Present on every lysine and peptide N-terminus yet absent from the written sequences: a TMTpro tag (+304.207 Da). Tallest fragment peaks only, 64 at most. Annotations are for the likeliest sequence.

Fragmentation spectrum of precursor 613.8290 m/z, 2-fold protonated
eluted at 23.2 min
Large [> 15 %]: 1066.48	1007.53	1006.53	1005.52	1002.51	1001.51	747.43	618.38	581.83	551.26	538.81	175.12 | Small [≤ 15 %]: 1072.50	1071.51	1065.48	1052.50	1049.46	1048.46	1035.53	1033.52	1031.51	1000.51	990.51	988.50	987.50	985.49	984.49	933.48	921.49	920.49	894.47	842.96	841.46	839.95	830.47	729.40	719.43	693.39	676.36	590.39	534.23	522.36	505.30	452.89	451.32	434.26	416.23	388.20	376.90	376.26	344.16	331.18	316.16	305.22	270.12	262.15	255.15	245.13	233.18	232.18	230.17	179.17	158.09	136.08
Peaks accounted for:
| m/z | ion |
|---|---|
| 581.83 | prec-CH4SO^2 |
| 175.12 | y1 |
| 618.38 | b3 |
| 747.43 | b4 |
| 505.30 | b2 |
| 416.23 | y4-CH4SO |
| 729.40 | y7-CH4SO |
| 158.09 | y1-NH3 |
| 434.26 | b1 |
| 305.22 | cleaved tag |
| 245.13 | y2-NH3 |
| 590.39 | a3 |
| 262.15 | y2 |
| 388.20 | y7-H2O^2 |
| 719.43 | a4 |
| 316.16 | y3-NH3 |
| 830.47 | b5-CH4SO |
| 894.47 | b5 |
Proposed peptide: EAIEM[Oxidation]ASR, probability 75%; alternatively EALEM[Oxidation]ASR, probability 20%
Neutral mass: 1225.643 Da

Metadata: Sample origin: Mus musculus. Conditions of this sample: run type: fraction series; material: neocortex; fraction: basic pH fraction 42. The protease here was trypsin. Data were collected with HCD fragmentation on Orbitrap Exploris 480.